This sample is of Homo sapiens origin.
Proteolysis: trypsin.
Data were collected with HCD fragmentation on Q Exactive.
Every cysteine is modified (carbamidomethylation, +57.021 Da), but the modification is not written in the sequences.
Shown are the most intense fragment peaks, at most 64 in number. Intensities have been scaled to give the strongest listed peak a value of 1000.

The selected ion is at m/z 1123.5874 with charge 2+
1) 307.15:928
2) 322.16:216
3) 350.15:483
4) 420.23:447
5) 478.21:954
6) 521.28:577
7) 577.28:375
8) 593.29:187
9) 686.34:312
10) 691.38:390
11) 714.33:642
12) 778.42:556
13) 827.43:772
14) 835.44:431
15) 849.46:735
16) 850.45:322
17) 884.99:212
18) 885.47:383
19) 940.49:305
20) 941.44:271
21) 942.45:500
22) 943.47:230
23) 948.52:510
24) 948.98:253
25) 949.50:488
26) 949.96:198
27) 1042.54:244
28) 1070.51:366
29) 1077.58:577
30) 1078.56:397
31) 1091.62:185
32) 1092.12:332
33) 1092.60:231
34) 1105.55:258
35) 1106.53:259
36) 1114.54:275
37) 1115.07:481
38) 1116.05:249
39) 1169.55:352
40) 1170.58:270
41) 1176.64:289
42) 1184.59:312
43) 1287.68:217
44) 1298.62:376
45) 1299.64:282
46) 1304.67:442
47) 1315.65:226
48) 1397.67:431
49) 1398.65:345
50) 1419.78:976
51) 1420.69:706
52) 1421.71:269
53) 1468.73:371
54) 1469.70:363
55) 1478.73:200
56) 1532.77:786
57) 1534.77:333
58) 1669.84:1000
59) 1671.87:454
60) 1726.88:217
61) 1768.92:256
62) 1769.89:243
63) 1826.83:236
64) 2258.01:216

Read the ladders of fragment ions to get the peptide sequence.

The precursor m/z of 1123.5874 at charge 2+ translates to a neutral mass of 2245.160 Da.

Start at 19.018 (water plus a proton) and follow the y series from the C-terminus:
y2 307.15: +288.13 = a mass that would fit C(+57.02) + K
y3 420.23: +113.08 = L/I
y4 521.28: +101.05 = T
y6 691.38: +170.10 = a mass that would fit A + V, or G + L/I
y7 778.42: +87.04 = S
y8 849.46: +71.04 = A
y9 948.52: +99.06 = V
y10 1077.58: +129.06 = E
y11 1176.64: +99.06 = V
y ion 1768.92: +592.28 = a stretch of undetermined residues
From: last y ion; to: whole peptide (MH+); difference: 477.25 = a stretch of undetermined residues

b ladder (N-terminus first), start = proton (1.007):
b2 350.15: +349.14 = a mass that would fit W + Y
b3 478.21: +128.06 = Q
b4 577.28: +99.07 = V
b5 714.33: +137.05 = H
b6 827.43: +113.10 = L/I
b7 942.45: +115.02 = D
b8 1070.51: +128.06 = Q
b10 1298.62: +228.11 = a mass that would fit D + L/I, or E + V, or M + P
b11 1397.67: +99.05 = V
b12 1468.73: +71.06 = A

Partial sequence: (349.14 Da)QVHLDQVEVAS(170.10 Da)TL(288.13 Da). I and L are not distinguished.

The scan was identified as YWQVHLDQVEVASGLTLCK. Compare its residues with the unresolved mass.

YW weighs 349.143, for the gap of 349.14.
GL weighs 170.106, for the gap of 170.10.
C(+57.02)K weighs 288.126, for the gap of 288.13.
The peptide's calculated mass is 2245.120 Da.

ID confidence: 99%
Identified fragments: 1669.84 = y15 | 478.21 = b3 | 307.15 = y2 | 1532.77 = y14 | 827.43 = b6 | 849.46 = y8 | 714.33 = b5 | 521.28 = y4 | 1077.58 = y10 | 778.42 = y7 | 948.52 = y9 | 942.45 = b7 | 350.15 = b2 | 1115.07 = precursor-NH3^2 | 420.23 = y3 | 1304.67 = y12 | 835.44 = y15^2 | 1397.67 = b11 | 691.38 = y6 | 1298.62 = b10 | 577.28 = b4 | 1468.73 = b12 | 1070.51 = b8 | 686.34 = a5 | 940.49 = y17-NH3^2 | 1176.64 = y11 | 1114.54 = precursor-H2O^2 | 1768.92 = y16 | 948.98 = y17^2 | 1287.68 = y12-NH3 | 322.16 = a2